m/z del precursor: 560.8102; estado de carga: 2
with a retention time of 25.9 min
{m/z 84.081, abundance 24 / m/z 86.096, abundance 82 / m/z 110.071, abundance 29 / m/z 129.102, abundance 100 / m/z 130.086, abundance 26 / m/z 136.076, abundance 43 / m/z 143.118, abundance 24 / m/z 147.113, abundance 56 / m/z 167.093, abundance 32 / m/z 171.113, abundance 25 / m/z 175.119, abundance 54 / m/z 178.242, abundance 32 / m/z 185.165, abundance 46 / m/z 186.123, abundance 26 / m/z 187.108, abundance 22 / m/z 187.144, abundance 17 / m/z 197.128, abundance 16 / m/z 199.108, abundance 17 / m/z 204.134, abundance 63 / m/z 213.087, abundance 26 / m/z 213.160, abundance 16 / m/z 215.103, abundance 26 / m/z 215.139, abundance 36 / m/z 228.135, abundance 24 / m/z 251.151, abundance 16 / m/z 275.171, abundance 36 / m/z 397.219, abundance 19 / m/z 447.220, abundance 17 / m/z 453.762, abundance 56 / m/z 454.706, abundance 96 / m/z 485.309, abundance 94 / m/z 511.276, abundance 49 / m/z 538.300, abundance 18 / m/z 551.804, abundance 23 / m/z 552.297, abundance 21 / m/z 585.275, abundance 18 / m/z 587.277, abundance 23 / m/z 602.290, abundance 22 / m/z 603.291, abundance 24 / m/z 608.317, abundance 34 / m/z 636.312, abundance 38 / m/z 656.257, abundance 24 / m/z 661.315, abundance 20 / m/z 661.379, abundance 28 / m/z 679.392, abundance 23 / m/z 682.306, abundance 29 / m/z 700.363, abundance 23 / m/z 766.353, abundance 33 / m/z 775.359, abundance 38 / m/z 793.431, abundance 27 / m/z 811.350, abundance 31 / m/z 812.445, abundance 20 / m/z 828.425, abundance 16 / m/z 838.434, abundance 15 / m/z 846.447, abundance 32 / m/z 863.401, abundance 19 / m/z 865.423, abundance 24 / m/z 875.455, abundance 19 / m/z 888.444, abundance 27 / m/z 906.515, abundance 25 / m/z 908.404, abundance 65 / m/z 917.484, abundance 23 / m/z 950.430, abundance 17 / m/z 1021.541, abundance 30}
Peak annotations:
| m/z | ion |
|---|---|
| 147.113 | y1 +K |
| 204.134 | y2 +G |
| 275.171 | y3 +A |
| 485.309 | y5 +PL |
| 679.392 | y6 +H[Carbamidomethyl] |
| 793.431 | y7 +N |
| 397.219 | y7^2 |
| 906.515 | y8 +L |
| 453.762 | y8^2 |
| 1021.541 | y9 +D |
| 511.276 | y9^2 |
| 215.103 | b2 +VD |
| 636.312 | b5 +LNH[Carbamidomethyl] |
| 846.447 | b7 +PL |
| 917.484 | b8 +A |
| 129.102 | y1-H2O |
| 130.086 | y1-NH3 |
| 186.123 | y2-H2O |
| 187.108 | a2 |
| 608.317 | a5 |
| 551.804 | precursor-H2O^2 |
| 552.297 | precursor-NH3^2 |
| 84.081 | imm. K-NH3 |
| 86.096 | imm. L/I |
| 110.071 | imm. H |
Peptide matches: {"VDLNH[Carbamidomethyl]PLAGK": "90%"}
PTMs: carbamidomethylation on H5
Calculated mass: 1119.6037 Da
Error: +2.0 ppm
Matched intensity: 47%
Bond coverage: 8 of 9
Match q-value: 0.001
Measured neutral mass: 1119.606 Da
Residues whose order the peaks leave open: P6-L7

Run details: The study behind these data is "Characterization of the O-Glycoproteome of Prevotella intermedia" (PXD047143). The sample is from Prevotella intermedia ATCC 25611 = DSM 20706. Experimental condition: strain: ATCC 25611. The enzyme used for digestion was trypsin. The peptide ions were fragmented by HCD; the mass spectrometer was Orbitrap Fusion Lumos.